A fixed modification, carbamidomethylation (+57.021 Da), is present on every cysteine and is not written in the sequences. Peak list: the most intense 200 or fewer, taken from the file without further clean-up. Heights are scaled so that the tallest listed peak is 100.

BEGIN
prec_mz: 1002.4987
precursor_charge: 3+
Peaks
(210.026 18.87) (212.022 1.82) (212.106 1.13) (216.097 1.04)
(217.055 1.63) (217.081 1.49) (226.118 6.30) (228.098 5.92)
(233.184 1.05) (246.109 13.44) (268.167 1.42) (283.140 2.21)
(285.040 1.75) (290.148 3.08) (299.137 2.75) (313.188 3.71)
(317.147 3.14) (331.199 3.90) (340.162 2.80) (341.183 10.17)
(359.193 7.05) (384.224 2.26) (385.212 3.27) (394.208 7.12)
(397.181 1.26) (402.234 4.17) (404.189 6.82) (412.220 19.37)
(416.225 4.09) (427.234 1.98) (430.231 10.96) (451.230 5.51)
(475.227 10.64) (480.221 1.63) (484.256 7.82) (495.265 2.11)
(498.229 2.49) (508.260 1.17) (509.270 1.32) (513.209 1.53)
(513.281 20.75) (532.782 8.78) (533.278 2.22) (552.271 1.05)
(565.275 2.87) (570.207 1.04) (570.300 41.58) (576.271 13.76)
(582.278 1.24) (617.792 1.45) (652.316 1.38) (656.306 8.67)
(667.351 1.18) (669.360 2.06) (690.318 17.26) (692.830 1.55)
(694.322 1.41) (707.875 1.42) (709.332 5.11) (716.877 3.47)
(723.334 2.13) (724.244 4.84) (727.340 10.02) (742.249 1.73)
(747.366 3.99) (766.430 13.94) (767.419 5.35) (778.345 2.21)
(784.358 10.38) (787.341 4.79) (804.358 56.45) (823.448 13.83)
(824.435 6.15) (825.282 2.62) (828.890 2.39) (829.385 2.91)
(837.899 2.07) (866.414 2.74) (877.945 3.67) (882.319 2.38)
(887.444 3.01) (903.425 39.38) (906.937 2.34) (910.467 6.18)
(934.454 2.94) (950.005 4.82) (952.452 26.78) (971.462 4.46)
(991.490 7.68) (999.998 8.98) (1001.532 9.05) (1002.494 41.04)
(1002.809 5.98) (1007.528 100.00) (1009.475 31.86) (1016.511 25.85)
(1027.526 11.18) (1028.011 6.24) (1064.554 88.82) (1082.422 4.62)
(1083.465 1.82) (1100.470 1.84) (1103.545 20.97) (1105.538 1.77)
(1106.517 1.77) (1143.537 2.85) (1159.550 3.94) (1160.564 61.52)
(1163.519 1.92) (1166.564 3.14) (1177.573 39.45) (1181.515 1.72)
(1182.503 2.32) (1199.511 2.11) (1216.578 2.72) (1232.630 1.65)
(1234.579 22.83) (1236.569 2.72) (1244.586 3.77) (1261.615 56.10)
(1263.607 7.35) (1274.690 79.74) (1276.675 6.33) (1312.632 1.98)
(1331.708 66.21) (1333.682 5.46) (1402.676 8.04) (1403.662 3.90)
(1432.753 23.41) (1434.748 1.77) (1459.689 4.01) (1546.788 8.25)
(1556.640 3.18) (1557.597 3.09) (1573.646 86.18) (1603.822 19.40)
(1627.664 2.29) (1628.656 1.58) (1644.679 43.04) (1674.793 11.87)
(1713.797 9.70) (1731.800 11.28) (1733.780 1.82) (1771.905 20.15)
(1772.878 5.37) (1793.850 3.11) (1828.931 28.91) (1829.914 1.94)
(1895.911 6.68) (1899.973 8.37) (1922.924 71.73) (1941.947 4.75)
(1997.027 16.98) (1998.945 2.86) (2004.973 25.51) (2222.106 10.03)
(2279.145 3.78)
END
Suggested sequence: GP[Oxidation]AGGKGDAGPAGPAGPAGNTGPLGPSGPVGPP[Oxidation]GAR
Certainty: 35%
Not ruled out: none found
Marked peaks: 216.097 is int NT | 226.118 is int AGP | 268.167 is int GPL | 283.140 is int GPAG | 299.137 is b4 | 340.162 is int PAGN | 341.183 is int SGPV | 394.208 is int PAGPA | 412.220 is y9++ | 416.225 is y4 | 427.234 is int P[Oxidation]AGGK | 451.230 is int PAGPAG | 484.256 is b6 | 495.265 is y11-H2O++ | 498.229 is int PAGNTG | 509.270 is int PLGPSG | 513.281 is y5 | 532.782 is y12++ | 570.300 is y6 | 617.792 is b16++ | 656.306 is b8 | 669.360 is y7 | 692.830 is b18-H2O++ | 707.875 is y16-H2O++ | 709.332 is b9-H2O | 716.877 is y16++ | 727.340 is b9 | 766.430 is y8 | 784.358 is b10 | 823.448 is y9 | 828.890 is b21-H2O++ | 829.385 is b21-NH3++ | 837.899 is b21++ | 866.414 is b22++ | 877.945 is y20-NH3++ | 910.467 is y10 | 934.454 is b12-H2O | 952.452 is b12 | 971.462 is b24++ | 991.490 is b25-NH3++ | 999.998 is b25++ | 1002.494 is prec+++ | 1007.528 is y11 | 1009.475 is b13 | 1027.526 is y24++ | 1064.554 is y12 | 1106.517 is b14 | 1159.550 is b15-H2O | 1160.564 is b29-NH3++ | 1177.573 is b15 | 1216.578 is b16-H2O | 1234.579 is b16 | 1261.615 is y30++ | 1274.690 is y14 | 1331.708 is y15 | 1402.676 is b18 | 1432.753 is y16 | 1459.689 is b19 | 1546.788 is y17 | 1603.822 is y18 | 1674.793 is b21 | 1713.797 is b22-H2O | 1731.800 is b22 | 1771.905 is y20 | 1828.931 is y21 | 1899.973 is y22 | 1941.947 is b24 | 1997.027 is y23 | 1998.945 is b25 | 2222.106 is y26 | 2279.145 is y27

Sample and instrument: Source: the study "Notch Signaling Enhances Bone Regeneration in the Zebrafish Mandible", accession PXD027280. This one is from Danio rerio. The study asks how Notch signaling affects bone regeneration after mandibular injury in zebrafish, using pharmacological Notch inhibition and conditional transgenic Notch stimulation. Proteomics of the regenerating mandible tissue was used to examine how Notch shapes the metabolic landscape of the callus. Proteolytic enzyme: trypsin. These spectra were measured on Q Exactive HF. Where isotope peaks gave a fragment's charge, it was converted to its singly charged m/z.